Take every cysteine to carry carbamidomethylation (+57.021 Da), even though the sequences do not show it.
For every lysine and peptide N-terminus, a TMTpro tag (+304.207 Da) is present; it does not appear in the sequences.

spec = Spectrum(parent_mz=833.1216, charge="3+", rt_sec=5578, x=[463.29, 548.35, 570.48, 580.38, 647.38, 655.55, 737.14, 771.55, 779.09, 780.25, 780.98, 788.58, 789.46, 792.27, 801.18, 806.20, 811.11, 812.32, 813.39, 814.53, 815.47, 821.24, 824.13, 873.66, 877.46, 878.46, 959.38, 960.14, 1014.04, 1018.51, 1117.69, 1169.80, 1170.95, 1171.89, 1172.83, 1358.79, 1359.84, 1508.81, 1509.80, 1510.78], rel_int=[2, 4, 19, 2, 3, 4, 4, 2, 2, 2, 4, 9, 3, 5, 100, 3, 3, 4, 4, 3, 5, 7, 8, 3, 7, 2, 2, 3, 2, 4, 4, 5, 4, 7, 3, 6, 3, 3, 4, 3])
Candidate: KSAEN[Deamidated]GIYSVSGDEK
Match confidence: 0.95
Share of listed intensity explained: 12%
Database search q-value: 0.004
Protein: Sodium- and chloride-dependent creatine transporter 1 (SLC6A8, P48029)
Position in protein: 4-18
Organism: Homo sapiens
Neutral mass: 2496.343 Da
Fragment assignments: b_5²⁺ 570.48, b_2-H2O 806.20, b_2 824.13, b_13²⁺ 959.38

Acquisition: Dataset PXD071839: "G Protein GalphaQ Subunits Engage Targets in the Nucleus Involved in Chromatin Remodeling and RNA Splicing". The material is from Homo sapiens. Conditions of this sample: strain: HEK293A; material: cells; extract: streptavidin pulldown of biotinylated proteins; multiplexed conditions: Galphaq(Q209L)-TurboID, Galphaq(wild type)-TurboID, TurboID-CaaX control. Digested with trypsin. Spectra were recorded on Orbitrap Fusion using CID fragmentation. The fragment scans are low resolution (about ±0.5 m/z).